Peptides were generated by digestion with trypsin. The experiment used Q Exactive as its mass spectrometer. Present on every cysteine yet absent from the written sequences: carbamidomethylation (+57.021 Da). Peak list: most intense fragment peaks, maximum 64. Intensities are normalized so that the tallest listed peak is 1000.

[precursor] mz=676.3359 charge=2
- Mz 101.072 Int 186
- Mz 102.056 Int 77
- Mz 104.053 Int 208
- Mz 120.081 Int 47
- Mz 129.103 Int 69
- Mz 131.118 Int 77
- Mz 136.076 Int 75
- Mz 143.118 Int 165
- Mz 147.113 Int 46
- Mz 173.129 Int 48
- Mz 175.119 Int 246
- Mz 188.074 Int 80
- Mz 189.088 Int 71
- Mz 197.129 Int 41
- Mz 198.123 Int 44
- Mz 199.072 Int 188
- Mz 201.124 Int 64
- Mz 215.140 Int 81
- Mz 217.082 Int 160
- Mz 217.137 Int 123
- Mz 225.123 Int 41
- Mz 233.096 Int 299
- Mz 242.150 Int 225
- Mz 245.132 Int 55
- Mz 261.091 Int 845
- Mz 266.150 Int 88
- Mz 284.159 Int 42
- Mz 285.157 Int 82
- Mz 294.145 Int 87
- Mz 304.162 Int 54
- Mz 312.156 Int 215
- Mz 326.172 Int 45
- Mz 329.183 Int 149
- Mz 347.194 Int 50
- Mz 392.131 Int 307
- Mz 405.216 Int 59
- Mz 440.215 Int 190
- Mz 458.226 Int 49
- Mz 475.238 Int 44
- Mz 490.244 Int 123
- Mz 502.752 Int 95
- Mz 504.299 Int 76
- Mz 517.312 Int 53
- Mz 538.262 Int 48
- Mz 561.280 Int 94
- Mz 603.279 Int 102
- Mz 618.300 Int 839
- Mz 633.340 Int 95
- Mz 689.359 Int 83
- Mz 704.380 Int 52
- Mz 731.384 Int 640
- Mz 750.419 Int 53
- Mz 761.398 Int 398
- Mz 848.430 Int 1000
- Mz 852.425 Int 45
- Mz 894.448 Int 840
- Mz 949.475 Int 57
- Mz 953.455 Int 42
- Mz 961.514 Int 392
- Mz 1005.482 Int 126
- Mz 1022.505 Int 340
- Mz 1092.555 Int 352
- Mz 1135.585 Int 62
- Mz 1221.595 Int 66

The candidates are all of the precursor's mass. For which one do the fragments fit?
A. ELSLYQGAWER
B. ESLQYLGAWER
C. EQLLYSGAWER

Candidate B.

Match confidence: 0.99
Peak identities: 101.072 [imm. Q] | 102.056 [a1] | 136.076 [imm. Y] | 173.129 [internal SL-CO] | 175.119 [y1] | 189.088 [a2] | 199.072 [b2-H2O] | 201.124 [internal SL] | 217.082 [b2] | 242.150 [internal LQ] | 304.162 [y2] | 312.156 [b3-H2O] | 329.183 [internal SLQ] | 405.216 [internal LQY] | 440.215 [b4-H2O] | 458.226 [b4] | 490.244 [y3] | 502.752 [y8-H2O^2] | 561.280 [y4] | 603.279 [b5-H2O] | 618.300 [y5] | 731.384 [y6] | 894.448 [y7] | 1005.482 [y8-NH3] | 1022.505 [y8] | 1135.585 [y9]
Apparently also in the isolation window: MEMLSGAEMVVR [z=2] - 261.091 [b2] | 392.131 [b3] | 504.299 [y4] | 633.340 [y5] | 704.380 [y6] | 761.398 [y7] | 848.430 [y8] | 961.514 [y9] | 1092.555 [y10] | 1221.595 [y11]